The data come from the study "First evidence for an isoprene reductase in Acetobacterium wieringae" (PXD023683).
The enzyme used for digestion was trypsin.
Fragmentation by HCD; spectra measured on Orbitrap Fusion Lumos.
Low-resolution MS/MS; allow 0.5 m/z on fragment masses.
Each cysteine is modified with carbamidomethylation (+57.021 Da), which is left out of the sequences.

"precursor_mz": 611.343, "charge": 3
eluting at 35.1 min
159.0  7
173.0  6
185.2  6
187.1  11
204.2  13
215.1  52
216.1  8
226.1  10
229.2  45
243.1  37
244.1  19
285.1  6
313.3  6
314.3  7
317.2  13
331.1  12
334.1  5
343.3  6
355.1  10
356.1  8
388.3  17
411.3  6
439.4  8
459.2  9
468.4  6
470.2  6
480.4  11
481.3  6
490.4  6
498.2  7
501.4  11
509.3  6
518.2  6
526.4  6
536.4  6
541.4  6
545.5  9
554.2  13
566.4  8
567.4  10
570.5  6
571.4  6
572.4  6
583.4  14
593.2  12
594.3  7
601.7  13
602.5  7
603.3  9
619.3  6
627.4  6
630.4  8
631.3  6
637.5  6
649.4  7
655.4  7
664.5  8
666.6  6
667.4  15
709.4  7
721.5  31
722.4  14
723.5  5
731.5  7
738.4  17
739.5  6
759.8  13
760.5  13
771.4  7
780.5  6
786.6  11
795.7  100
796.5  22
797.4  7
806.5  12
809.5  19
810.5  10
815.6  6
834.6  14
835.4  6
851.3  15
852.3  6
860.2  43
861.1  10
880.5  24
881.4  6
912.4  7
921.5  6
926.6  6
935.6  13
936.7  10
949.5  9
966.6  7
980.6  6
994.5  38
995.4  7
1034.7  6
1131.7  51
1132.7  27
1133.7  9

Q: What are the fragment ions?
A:
- 204.2: y2 +GK
- 317.2: y3 +L
- 388.3: y4 +A
- 501.4: y5 +L
- 664.5: y6 +Y
- 721.5: y7 +G
- 834.6: y8 +L
- 935.6: y9 +T
- 468.4: y9²⁺
- 1034.7: y10 +V
- 1131.7: y11 +P
- 566.4: y11²⁺
- 630.4: y12²⁺ +K
- 731.5: y14²⁺ +SD
- 795.7: y16²⁺ +AG
- 860.2: y17²⁺ +E
- 243.1: b2 +IE
- 314.3: b3 +A
- 187.1: y2-NH3
- 786.6: y16-H2O²⁺
- 780.5: b8-H2O
- 880.5: b9-NH3
- 215.1: a2
- 459.2: y13³⁺ or y9-H2O²⁺
- 722.4: y7 M+1
- 835.4: y8 M+1
- 881.4: b9-NH3 M+1
- 936.7: y9 M+1
- 1132.7: y11 M+1

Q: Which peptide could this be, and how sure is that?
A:
  IEAGSDKPVTLGYLALGK [99%]